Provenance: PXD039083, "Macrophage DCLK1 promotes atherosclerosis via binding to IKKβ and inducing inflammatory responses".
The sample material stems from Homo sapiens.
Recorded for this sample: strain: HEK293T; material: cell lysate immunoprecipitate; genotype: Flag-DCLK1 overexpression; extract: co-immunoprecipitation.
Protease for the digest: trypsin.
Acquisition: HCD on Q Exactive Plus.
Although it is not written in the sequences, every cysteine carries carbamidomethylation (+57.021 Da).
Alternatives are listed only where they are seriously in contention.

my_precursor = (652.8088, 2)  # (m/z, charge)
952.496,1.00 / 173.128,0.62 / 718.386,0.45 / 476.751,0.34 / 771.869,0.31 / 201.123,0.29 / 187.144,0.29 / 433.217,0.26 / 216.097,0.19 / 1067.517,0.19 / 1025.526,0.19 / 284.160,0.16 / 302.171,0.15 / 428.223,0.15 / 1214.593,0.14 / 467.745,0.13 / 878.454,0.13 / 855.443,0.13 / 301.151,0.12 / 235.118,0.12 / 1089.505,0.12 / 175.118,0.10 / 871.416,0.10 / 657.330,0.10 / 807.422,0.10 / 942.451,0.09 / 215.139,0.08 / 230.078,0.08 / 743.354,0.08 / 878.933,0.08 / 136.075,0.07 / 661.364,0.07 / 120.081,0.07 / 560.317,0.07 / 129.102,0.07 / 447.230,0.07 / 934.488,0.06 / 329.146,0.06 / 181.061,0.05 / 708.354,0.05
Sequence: SQFAYCM(ox)LIR - 90%
Modifications: oxidation on M7
Molecular formula: C57H89N15O16S2
Theoretical neutral mass: 1303.6053 Da
Precursor error: -1.7 ppm
Share of listed intensity explained: 14%
Bond coverage: 5 of 9
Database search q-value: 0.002
Protein match: Coatomer subunit gamma-2 (COPG2, Q9UBF2)
Taxon: Homo sapiens
Observed mass: 1303.603 Da
Residues whose order the peaks leave open: S1-Q2, C6-I9
Labelled peaks:
120.08	imm(F)
136.08	imm(Y)
175.12	y1
216.10	b2
708.35	y5
871.42	y6
878.45	y7-CH4SO
942.45	y7
1025.53	y8-CH4SO